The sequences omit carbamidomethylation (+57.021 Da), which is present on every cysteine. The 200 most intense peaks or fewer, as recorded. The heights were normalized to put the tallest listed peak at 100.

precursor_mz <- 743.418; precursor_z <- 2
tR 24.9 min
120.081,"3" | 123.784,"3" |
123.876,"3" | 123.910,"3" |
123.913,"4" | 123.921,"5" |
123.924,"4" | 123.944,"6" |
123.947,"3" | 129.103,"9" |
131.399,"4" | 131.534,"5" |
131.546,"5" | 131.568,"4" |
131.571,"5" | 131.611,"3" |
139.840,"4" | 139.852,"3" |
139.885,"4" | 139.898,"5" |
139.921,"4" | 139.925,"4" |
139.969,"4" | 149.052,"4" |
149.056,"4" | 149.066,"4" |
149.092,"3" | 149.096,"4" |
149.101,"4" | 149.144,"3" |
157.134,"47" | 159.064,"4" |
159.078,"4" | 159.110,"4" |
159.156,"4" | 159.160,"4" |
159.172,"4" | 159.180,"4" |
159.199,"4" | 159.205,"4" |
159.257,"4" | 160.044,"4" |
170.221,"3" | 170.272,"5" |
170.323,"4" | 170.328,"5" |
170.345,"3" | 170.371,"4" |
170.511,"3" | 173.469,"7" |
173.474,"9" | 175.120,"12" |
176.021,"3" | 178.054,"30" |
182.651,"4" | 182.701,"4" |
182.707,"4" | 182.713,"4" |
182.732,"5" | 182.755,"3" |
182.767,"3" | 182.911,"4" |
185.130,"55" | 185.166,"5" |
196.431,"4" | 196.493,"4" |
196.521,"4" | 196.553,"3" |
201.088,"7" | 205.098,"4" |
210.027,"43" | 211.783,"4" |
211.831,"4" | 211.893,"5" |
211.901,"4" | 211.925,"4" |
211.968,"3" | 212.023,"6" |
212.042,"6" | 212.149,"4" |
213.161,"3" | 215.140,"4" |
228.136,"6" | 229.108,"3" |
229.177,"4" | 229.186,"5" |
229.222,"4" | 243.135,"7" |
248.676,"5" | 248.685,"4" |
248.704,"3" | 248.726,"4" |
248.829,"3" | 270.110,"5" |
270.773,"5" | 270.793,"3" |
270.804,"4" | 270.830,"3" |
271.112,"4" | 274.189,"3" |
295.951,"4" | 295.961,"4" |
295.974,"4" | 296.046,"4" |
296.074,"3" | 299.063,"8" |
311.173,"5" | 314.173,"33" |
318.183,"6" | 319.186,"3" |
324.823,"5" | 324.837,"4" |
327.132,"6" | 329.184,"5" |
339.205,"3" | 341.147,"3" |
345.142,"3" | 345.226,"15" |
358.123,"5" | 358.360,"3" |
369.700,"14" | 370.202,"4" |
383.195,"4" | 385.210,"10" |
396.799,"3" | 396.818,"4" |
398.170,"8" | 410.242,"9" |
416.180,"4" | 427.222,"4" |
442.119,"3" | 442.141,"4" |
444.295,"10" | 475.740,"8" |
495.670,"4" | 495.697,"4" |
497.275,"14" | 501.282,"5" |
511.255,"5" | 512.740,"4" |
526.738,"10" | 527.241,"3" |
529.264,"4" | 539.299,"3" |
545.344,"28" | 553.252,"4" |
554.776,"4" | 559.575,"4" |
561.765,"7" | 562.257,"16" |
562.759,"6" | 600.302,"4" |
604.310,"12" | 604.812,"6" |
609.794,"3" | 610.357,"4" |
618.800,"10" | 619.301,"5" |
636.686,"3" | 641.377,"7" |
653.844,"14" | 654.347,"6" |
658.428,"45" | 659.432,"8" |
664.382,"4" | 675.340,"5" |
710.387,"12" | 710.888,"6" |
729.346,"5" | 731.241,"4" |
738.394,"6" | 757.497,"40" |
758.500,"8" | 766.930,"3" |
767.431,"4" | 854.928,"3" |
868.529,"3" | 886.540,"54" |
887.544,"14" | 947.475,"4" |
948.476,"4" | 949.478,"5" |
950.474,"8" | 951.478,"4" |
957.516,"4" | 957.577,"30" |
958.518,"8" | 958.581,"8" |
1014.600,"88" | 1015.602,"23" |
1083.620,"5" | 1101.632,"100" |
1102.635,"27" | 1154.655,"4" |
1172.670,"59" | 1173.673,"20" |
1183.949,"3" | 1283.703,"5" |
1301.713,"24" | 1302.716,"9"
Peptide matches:
- ALEASGAEVITVAVR [confident, 99%]
Modifications: none; Chemical formula: C64H112N18O22; Calculated mass: 1484.8199 Da; Matched intensity: 50%; Backbone bonds with an ion: 13 of 14; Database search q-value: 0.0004; From protein: Thiazole synthase (thiG, A0A6G7GXW0); Protein positions: 51-65; Organism: Kuenenia stuttgartiensis; Stretches of unproven order: A1-L2
Marked peaks: 157.13 a2, 159.08 AS internal, 175.12 y1, 185.13 b2, 185.17 VI-CO internal, 201.09 EA internal, 213.16 VI internal, 215.14 IT internal, 243.14 LE internal, 274.19 y2, 314.17 b3, 345.14 EASG internal, 345.23 y3, 385.21 b4, 444.30 y4, 511.26 b6-H2O, 529.26 b6, 545.34 y5, 600.30 b7, 658.43 y6, 659.43 y6 iso1, 729.35 b8, 757.50 y7, 758.50 y7 iso1, 868.53 y8-H2O, 886.54 y8, 887.54 y8 iso1, 957.58 y9, 958.58 y9 iso1, 1014.60 y10, 1015.60 y10 iso1, 1083.62 y11-H2O, 1101.63 y11, 1102.64 y11 iso1, 1154.66 y12-H2O, 1172.67 y12, 1173.67 y12 iso1, 1283.70 y13-H2O, 1301.71 y13, 1302.72 y13 iso1

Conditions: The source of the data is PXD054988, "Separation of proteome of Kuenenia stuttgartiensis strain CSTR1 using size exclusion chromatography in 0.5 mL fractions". Species of origin: Candidatus Kuenenia stuttgartensis. Enzymatic digestion was performed using trypsin. Acquired on Orbitrap Fusion with HCD.